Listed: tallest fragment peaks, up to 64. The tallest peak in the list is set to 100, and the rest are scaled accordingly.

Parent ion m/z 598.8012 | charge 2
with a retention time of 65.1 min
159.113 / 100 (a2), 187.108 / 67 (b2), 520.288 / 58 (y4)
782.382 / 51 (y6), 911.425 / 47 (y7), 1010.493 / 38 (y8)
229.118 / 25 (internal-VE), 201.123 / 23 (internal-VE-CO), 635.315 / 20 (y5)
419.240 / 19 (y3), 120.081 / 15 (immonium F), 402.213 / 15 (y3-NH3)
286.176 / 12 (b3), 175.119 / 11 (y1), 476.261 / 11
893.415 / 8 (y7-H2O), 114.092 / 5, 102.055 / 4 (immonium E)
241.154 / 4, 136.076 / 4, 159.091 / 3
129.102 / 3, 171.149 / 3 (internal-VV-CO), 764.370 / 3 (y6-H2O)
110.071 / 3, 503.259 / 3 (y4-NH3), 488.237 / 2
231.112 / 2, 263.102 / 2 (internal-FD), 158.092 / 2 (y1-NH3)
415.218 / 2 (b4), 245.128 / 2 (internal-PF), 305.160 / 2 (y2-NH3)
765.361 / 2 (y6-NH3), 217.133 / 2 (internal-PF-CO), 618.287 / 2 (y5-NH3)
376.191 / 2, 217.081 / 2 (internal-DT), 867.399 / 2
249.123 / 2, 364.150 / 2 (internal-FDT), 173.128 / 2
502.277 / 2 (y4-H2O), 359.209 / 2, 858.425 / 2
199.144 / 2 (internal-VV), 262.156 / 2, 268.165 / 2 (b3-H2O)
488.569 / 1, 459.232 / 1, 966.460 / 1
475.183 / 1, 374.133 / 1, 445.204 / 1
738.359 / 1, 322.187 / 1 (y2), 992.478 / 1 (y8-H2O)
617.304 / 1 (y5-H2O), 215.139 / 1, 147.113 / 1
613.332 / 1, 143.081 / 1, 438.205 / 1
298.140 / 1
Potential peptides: {"SVVEFDTPFR": "confident, 99%"}
Mods: none | Chemical formula: C55H81N13O17 | Matched intensity: 89% | Backbone bonds with an ion: 8 of 9 | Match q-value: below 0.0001 | Protein: FACT complex subunit spt16 (dre4, Q8IRG6) | Position in protein: 799-808 | Species: Drosophila melanogaster | Measured neutral mass: 1195.588 Da

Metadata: Sample: Drosophila melanogaster. The peptides result from digestion with trypsin. Acquisition details: instrument Q Exactive, fragmentation HCD.